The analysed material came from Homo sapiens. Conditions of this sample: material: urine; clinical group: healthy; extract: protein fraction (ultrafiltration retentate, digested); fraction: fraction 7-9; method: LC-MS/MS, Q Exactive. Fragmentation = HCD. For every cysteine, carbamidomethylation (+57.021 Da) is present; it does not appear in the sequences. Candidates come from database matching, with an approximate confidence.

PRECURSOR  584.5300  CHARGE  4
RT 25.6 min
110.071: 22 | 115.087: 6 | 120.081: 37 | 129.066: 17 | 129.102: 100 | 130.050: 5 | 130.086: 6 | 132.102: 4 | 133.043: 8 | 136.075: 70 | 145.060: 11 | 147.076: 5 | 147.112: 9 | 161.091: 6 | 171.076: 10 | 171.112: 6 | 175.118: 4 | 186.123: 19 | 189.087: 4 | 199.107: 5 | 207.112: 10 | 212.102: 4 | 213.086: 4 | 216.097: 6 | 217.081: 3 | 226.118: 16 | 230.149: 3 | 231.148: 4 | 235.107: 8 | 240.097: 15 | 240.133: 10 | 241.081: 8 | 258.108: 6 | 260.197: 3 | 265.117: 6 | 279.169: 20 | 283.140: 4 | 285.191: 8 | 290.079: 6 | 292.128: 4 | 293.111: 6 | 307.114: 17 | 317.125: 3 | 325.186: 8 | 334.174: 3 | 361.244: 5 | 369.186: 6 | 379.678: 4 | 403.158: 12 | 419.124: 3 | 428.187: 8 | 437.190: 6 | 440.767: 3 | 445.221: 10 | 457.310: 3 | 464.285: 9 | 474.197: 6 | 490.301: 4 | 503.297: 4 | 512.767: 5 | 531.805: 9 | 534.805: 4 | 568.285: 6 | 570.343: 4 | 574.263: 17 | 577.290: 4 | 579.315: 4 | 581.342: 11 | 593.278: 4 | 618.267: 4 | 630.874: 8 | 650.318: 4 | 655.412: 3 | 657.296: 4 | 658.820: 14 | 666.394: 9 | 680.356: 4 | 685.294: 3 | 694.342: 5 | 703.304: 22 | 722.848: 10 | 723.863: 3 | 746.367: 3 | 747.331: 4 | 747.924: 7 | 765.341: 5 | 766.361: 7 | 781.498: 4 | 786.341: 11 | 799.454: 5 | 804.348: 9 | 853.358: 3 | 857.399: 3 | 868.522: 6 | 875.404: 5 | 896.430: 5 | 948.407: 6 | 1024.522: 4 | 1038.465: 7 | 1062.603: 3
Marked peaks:
ion	m/z
y1 +L	132.102
y2 +F	279.169
y4 +GK	464.285
y5 +D	579.315
y6 +T	680.356
y8 +TD	896.430
y9 +K	1024.522
y9^2	512.767
y10^2 +E	577.290
y11^2 +Y	658.820
y12^2 +A	694.342
y13^2 +G	722.848
y14^2 +S	766.361
b2 +KG	186.123
b3 +V	285.191
b4 +C	445.221
b5 +E	574.263
b6 +E	703.304
b7 +T	804.348
b9 +SG	948.407
y10-H2O^2	568.285
b6-H2O	685.294
b7-H2O	786.341
b8-H2O^2	437.190
internal SGA	216.097
internal GAY	292.128
internal GVC	317.125
internal CEE	419.124
immonium F	120.081
immonium C(cam)	133.043
immonium Y	136.075
Matches: {"KGVCEETSGAYEKTDTDGKFL": 0.90}
Calculated mass: 2334.0686 Da | From protein: Protein AMBP (AMBP, P02760) | Neutral mass: 2334.091 Da | Residues the ladder does not order: K1-G2, T14-D15, G18-K19